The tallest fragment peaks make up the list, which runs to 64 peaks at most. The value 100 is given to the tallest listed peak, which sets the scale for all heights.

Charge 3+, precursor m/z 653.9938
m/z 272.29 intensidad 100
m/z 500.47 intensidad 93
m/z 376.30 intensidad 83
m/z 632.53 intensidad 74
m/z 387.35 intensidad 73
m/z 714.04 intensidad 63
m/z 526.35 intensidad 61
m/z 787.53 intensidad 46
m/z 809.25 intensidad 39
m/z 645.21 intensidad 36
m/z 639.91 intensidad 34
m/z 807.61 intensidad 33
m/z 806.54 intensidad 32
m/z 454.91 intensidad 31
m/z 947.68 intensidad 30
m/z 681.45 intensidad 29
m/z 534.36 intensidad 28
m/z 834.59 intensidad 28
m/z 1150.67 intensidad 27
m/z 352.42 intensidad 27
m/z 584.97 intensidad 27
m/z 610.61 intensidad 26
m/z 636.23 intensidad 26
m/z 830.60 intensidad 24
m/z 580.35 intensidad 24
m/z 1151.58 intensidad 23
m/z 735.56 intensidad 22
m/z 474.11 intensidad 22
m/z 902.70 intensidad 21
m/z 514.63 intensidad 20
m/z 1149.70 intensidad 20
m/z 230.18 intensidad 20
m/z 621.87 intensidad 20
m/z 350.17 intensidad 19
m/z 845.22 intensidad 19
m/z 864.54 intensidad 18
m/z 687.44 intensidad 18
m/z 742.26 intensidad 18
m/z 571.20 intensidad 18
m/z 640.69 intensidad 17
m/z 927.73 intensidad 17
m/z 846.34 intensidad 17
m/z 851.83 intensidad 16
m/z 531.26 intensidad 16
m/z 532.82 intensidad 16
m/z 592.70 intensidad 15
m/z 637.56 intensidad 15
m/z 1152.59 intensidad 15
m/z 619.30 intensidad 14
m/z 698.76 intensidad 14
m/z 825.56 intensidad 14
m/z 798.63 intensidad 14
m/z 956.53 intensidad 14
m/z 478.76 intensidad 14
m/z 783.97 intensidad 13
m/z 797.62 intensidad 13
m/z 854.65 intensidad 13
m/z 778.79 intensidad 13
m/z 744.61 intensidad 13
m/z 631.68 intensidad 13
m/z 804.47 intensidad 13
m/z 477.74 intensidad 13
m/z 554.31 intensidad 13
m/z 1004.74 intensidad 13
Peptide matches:
1. (tmt)-TSITSDIGM(ox)QFFDPR: 99%
Mods: a TMT 6/10/11-plex tag on the N-terminus and oxidation on M9
Elemental formula: C83[13C]4H135N20[15N]O28S
Monoisotopic mass: 1958.9611 Da
Measured neutral mass: 1958.960 Da
Identified fragments: 272.29 -> y2, 387.35 -> y3, 534.36 -> y4, 681.45 -> y5, 956.53 -> y7, 478.76 -> y7^2, 632.53 -> b4, 834.59 -> b6, 947.68 -> b7, 1004.74 -> b8, 714.04 -> b11^2, 787.53 -> b12^2, 845.22 -> b13^2, 631.68 -> b10-18^2, 806.54 -> a6 or y14-18^2

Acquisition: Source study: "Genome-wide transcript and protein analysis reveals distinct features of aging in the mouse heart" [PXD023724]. In terms of species, the sample is from Mus musculus. Recorded for this sample: strain: Diversity Outbred; material: heart; mixed in run: 10 mice of ages 6, 12 and 18 months, both sexes. Proteins were cut into peptides with trypsin. Instrument: Orbitrap Fusion, CID. Fragment tolerance: 0.5 m/z.